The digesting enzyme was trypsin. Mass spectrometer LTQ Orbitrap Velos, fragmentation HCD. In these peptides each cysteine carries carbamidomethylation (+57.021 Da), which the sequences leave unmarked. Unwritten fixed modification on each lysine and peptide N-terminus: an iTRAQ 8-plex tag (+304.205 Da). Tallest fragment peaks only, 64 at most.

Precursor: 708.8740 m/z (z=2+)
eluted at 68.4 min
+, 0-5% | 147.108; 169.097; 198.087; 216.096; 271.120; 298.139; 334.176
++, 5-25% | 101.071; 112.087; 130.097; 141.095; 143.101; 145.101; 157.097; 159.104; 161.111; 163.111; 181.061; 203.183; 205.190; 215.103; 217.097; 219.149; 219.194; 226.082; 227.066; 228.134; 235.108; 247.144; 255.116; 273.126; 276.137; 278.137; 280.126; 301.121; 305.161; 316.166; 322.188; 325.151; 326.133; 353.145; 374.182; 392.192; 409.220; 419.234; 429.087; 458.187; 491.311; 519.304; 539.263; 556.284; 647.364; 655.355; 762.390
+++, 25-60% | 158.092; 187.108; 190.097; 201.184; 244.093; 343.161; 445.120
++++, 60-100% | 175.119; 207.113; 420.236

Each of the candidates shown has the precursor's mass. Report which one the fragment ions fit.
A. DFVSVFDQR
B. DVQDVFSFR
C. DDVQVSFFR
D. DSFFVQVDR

Answer: B
Matched fragment ions of the b and y series: 2 for A, 9 for B, 6 for C and 2 for D.

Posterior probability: 99%
Matched peaks:
- 420.236: b1
- 175.119: y1
- 158.092: y1-NH3
- 343.161: int. VQD
- 762.390: b4
- 305.161: y2-NH3
- 655.355: y5
- 519.304: b2
- 101.071: immonium Q
- 322.188: y2
- 392.192: y3-NH3
- 112.087: immonium R-NH3
- 316.166: int. VFS-H2O
- 647.364: b3
- 409.220: y3
- 491.311: a2
- 539.263: y4-NH3
- 556.284: y4
- 334.176: int. VFS